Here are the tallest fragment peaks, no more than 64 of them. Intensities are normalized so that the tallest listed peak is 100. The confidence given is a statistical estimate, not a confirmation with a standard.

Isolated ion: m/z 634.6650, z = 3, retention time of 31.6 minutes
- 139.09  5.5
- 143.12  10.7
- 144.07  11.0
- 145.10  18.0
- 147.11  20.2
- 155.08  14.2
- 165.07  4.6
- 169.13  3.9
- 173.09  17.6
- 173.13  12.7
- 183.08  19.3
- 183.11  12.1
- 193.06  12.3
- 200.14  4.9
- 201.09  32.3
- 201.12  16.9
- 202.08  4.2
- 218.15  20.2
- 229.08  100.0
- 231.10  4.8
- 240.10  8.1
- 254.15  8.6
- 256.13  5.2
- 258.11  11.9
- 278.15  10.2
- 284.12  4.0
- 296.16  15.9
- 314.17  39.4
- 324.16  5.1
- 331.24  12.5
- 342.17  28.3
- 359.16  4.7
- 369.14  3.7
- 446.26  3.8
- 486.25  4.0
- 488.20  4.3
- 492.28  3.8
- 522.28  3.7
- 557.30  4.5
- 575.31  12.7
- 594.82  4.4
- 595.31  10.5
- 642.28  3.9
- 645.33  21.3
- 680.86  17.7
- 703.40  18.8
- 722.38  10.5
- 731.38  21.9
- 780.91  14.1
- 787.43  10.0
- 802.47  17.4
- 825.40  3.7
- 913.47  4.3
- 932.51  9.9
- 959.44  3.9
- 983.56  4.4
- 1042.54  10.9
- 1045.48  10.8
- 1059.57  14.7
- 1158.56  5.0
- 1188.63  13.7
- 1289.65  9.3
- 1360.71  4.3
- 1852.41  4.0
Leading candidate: [Acetyl]-EGIVTATEQEVKEDIAK
Estimated probability: 85%
Chemical formula: C81H136N20O32
Mass error: +5.4 ppm
Matched intensity: 75%
Bond coverage: 14 of 16
Protein match: Heat shock protein 75 kDa, mitochondrial (TRAP1, Q12931)
Residues: 450-466
Observed mass: 1900.973 Da
Order not fixed by the main ion series: E1-G2, Q9-E10
Explained peaks:
- 139.09  5.5 "?"
- 143.12  10.7 "?"
- 144.07  11.0 "a1"
- 145.10  18.0 "int. TA-28"
- 147.11  20.2 "y1"
- 155.08  14.2 "int. TA-18"
- 165.07  4.6 "?"
- 169.13  3.9 "?"
- 173.09  17.6 "int. TA"
- 173.13  12.7 "?"
- 183.08  19.3 "?"
- 183.11  12.1 "?"
- 193.06  12.3 "?"
- 200.14  4.9 "y2-18"
- 201.09  32.3 "a2"
- 201.12  16.9 "y2-17"
- 202.08  4.2 "?"
- 218.15  20.2 "y2"
- 229.08  100.0 "b2"
- 231.10  4.8 "int. TE"
- 240.10  8.1 "int. EQ-18"
- 254.15  8.6 "?"
- 256.13  5.2 "?"
- 258.11  11.9 "int. EQ"
- 278.15  10.2 "?"
- 284.12  4.0 "?"
- 296.16  15.9 "?"
- 314.17  39.4 "a3"
- 324.16  5.1 "b3-18"
- 331.24  12.5 "y3"
- 342.17  28.3 "b3"
- 359.16  4.7 "int. TEQ"
- 369.14  3.7 "?"
- 446.26  3.8 "y4"
- 486.25  4.0 "?"
- 488.20  4.3 "int. TEQE"
- 492.28  3.8 "?"
- 522.28  3.7 "?"
- 557.30  4.5 "y5-18"
- 575.31  12.7 "y5"
- 594.82  4.4 "y10(2+)"
- 595.31  10.5 "b6-18"
- 642.28  3.9 "?"
- 645.33  21.3 "y11(2+)"
- 680.86  17.7 "y12(2+)"
- 703.40  18.8 "y6"
- 722.38  10.5 "y13-18(2+)"
- 731.38  21.9 "y13(2+)"
- 780.91  14.1 "y14(2+)"
- 787.43  10.0 "?"
- 802.47  17.4 "y7"
- 825.40  3.7 "b8-18"
- 913.47  4.3 "?"
- 932.51  9.9 "?"
- 959.44  3.9 "?"
- 983.56  4.4 "?"
- 1042.54  10.9 "y9-17"
- 1045.48  10.8 "?"
- 1059.57  14.7 "y9"
- 1158.56  5.0 "?"
- 1188.63  13.7 "y10"
- 1289.65  9.3 "y11"
- 1360.71  4.3 "y12"
- 1852.41  4.0 "?"

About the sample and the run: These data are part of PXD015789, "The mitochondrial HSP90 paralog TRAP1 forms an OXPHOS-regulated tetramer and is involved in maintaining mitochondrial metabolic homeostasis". The sample is from Homo sapiens. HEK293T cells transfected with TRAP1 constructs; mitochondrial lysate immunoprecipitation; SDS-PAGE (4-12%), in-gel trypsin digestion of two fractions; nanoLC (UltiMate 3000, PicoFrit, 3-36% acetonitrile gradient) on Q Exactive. The sample: strain: HEK293T; material: mitochondrial lysate pull-down; treatment: bait: TRAP1 wild type. The protein sample was treated with trypsin for digestion. The spectra come from Q Exactive, and fragmentation was by HCD.